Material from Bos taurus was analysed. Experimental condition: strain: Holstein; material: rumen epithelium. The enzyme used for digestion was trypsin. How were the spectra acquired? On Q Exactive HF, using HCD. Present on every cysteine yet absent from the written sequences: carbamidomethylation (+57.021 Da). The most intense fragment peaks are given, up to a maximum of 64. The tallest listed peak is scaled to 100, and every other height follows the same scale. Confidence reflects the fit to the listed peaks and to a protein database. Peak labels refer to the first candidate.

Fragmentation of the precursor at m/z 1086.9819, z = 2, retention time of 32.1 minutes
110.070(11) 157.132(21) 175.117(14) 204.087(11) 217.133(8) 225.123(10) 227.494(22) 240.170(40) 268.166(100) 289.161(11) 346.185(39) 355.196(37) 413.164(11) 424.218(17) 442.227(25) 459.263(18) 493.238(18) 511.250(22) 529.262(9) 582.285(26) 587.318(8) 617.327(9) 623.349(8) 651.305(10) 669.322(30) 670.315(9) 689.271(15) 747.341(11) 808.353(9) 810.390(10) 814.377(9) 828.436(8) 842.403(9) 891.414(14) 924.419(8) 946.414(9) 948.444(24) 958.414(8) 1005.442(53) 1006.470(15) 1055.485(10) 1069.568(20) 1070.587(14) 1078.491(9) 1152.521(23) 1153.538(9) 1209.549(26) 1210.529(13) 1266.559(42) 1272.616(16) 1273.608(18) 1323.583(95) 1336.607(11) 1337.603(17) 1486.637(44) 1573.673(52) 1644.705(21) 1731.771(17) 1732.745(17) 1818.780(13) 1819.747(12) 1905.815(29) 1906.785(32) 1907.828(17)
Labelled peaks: 175.117 -> y1+ +R | 289.161 -> y3+ +GG | 346.185 -> y4+ +G | 459.263 -> y5+ +L | 587.318 -> y6+ +Q | 891.414 -> y9+ +GSC | 948.444 -> y10+ +G | 1005.442 -> y11+ +G | 1152.521 -> y12+ +F | 1209.549 -> y13+ +G | 1266.559 -> y14+ +G | 1323.583 -> y15+ +G | 1486.637 -> y16+ +Y | 1573.673 -> y17+ +S | 1644.705 -> y18+ +A | 1731.771 -> y19+ +S | 1818.780 -> y20+ +S | 1905.815 -> y21+ +S | 268.166 -> b2+ +(+26)-LQ | 355.196 -> b3+ +S | 442.227 -> b4+ +S | 529.262 -> b5+ +S | 424.218 -> b4-H2O+ | 511.250 -> b5-H2O+ | 582.285 -> b6-H2O+ | 669.322 -> b7-H2O+ | 670.315 -> b7-NH3+ | 946.414 -> b10-H2O+ | 240.170 -> a2+ | 1078.491 -> parent-NH3++
Best match: (+26)-LQSSSASYGGGFGGGSCQLGGGR
Probability: 0.85
Close rivals: -
Explained intensity: 66%
Species: Bos taurus
Observed mass: 2171.949 Da
Stretches of unproven order: L1-Q2, G15-C17